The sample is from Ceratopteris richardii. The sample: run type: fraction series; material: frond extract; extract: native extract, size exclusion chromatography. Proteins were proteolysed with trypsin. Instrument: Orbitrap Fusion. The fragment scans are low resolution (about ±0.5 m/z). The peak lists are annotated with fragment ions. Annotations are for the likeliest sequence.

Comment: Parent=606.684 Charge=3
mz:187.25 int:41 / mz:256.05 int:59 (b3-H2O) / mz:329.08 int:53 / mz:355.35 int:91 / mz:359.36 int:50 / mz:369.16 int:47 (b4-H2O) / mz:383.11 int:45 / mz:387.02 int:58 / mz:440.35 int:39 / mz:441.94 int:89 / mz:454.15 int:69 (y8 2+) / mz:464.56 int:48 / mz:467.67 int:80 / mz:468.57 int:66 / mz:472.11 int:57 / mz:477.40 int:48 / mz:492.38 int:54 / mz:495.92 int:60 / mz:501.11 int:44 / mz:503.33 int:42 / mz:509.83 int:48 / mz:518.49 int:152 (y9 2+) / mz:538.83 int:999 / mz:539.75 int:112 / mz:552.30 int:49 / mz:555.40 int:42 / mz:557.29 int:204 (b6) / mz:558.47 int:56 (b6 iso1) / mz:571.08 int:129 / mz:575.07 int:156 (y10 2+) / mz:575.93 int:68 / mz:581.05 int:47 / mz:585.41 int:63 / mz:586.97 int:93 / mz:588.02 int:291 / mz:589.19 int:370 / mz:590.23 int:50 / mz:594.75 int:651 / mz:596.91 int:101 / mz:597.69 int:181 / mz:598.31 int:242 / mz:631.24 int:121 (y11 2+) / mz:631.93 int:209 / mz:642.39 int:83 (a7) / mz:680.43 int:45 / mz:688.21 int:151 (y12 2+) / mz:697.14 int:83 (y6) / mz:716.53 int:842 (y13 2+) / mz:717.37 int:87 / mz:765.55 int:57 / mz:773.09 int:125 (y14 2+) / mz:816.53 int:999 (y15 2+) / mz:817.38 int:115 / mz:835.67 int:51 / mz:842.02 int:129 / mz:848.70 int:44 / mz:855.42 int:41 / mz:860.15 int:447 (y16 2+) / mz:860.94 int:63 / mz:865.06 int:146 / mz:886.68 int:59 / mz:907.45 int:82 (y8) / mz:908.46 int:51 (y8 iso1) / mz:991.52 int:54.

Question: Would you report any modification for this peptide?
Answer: No, none to report.

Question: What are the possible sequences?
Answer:
#1 VSSLGIILKPLNSEYGK	0.99

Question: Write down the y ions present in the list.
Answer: y6, y8, y9, y10, y11, y12, y13, y14, y15 and y16.

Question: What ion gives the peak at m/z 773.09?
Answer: The signal at m/z 773.09 corresponds to y14 2+, namely the last 14 residues (LGIILKPLNSEYGK), charge 2+.

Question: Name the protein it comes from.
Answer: Photosystem II reaction center protein H (psbH, A0A097A096), residues 16 to 32; number of other genes with the same peptide: 2.